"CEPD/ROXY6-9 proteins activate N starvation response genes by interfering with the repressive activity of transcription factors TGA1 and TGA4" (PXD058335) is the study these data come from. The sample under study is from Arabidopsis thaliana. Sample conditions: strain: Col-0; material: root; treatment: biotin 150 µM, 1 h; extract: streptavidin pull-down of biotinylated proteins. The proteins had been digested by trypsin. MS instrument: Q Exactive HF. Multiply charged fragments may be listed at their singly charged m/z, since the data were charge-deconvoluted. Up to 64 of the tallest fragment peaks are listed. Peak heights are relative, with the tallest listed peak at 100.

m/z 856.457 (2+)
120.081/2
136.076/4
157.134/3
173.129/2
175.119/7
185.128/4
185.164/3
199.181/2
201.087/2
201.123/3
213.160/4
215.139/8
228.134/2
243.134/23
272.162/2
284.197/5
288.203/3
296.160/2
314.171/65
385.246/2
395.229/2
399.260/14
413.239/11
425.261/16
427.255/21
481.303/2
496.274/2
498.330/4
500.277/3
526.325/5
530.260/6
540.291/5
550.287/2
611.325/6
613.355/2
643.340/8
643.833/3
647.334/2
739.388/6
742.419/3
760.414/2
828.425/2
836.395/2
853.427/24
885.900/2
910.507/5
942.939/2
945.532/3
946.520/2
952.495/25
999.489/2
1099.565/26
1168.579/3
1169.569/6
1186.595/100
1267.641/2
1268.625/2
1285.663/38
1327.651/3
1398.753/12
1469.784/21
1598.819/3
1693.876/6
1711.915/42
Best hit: LEALVSFVNQADHLR
Match confidence: 99%
Mods: none
Elemental formula: C76H122N22O23
Calculated monoisotopic mass: 1710.9053 Da
Matched intensity: 89%
Cleavages seen: 14 of 14
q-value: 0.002
Precursor neutral mass: 1710.899 Da
Residues the ladder does not order: none
Peaks accounted for: 175.119 y1, 288.203 y2, 425.261 y3, 540.291 y4, 611.325 y5, 739.388 y6, 853.427 y7, 952.495 y8, 1099.565 y9, 550.287 y9^2, 1186.595 y10, 1285.663 y11, 643.340 y11^2, 1398.753 y12, 1469.784 y13, 1598.819 y14, 243.134 b2, 314.171 b3, 427.255 b4, 526.325 b5, 613.355 b6, 836.395 y7-NH3, 1168.579 y10-H2O, 1169.569 y10-NH3, 296.160 b3-H2O, 742.419 b7-H2O, 215.139 a2, 399.260 a4, 498.330 a5, 1711.915 prec, 157.134 int. AL-CO, 185.128 int. AL, 185.164 int. LV-CO, 201.087 int. EA, 213.160 int. LV, 284.197 int. ALV, 413.239 int. EALV, 120.081 imm. F